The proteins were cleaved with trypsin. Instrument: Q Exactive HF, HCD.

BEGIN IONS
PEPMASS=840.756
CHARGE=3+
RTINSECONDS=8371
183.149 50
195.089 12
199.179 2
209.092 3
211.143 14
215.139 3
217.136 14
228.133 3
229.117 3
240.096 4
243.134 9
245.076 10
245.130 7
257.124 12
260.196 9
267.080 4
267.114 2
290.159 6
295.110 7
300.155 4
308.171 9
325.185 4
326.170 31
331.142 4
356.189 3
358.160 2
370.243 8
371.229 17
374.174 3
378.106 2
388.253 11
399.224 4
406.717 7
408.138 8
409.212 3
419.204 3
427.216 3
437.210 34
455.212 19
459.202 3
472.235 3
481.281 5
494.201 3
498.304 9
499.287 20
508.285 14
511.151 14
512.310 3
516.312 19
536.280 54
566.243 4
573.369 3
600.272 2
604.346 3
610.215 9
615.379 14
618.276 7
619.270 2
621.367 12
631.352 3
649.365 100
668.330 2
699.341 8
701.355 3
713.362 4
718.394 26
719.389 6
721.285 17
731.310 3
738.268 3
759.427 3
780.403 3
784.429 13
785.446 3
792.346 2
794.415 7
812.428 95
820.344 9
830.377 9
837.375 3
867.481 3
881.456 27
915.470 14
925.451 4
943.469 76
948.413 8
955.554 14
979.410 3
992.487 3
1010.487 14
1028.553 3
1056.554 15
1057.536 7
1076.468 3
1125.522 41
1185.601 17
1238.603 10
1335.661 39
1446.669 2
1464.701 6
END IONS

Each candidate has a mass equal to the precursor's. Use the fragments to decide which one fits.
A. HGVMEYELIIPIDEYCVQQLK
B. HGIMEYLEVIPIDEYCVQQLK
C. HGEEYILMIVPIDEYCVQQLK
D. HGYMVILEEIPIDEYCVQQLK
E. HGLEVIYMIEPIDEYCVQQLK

HGLEVIYMIEPIDEYCVQQLK, option E. For the b and y ions, the match counts are 13 for A, 15 for B, 13 for C, 16 for D and 24 for E.

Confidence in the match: 0.99
Assignments:
* 183.149 = PI-CO internal
* 195.089 = b(2)
* 211.143 = PI internal
* 215.139 = LE-CO internal
* 217.136 = MI-CO internal
* 228.133 = VQ internal
* 229.117 = EV internal
* 243.134 = LE internal
* 245.076 = DE internal
* 245.130 = MI internal
* 257.124 = QQ internal
* 260.196 = y(2)
* 267.080 = YC internal
* 267.114 = YM-CO internal
* 290.159 = b(3)-H2O
* 295.110 = YM internal
* 300.155 = GLE internal
* 308.171 = b(3)
* 325.185 = b(6)++
* 326.170 = PID internal
* 331.142 = CVQ internal
* 356.189 = VQQ internal
* 358.160 = IDE internal
* 370.243 = y(3)-H2O
* 371.229 = y(3)-NH3
* 374.174 = MIE internal
* 388.253 = y(3)
* 399.224 = GLEV internal
* 406.717 = b(7)++
* 408.138 = DEY internal
* 419.204 = b(4)-H2O
* 437.210 = b(4)
* 455.212 = EPID internal
* 459.202 = CVQQ internal
* 472.235 = b(8)++
* 498.304 = y(4)-H2O
* 499.287 = y(4)-NH3
* 508.285 = a(5)
* 511.151 = DEYC internal
* 516.312 = y(4)
* 536.280 = b(5)
* 615.379 = y(5)
* 618.276 = PIDEY internal
* 621.367 = a(6)
* 631.352 = b(6)-H2O
* 649.365 = b(6)
* 668.330 = y(11)++
* 701.355 = y(6)-NH3
* 718.394 = y(6)
* 721.285 = PIDEYC internal
* 784.429 = a(7)
* 794.415 = b(7)-H2O
* 812.428 = b(7)
* 881.456 = y(7)
* 915.470 = a(8)
* 925.451 = b(8)-H2O
* 943.469 = b(8)
* 992.487 = y(8)-H2O
* 1010.487 = y(8)
* 1028.553 = a(9)
* 1056.554 = b(9)
* 1125.522 = y(9)
* 1185.601 = b(10)
* 1238.603 = y(10)
* 1335.661 = y(11)
* 1464.701 = y(12)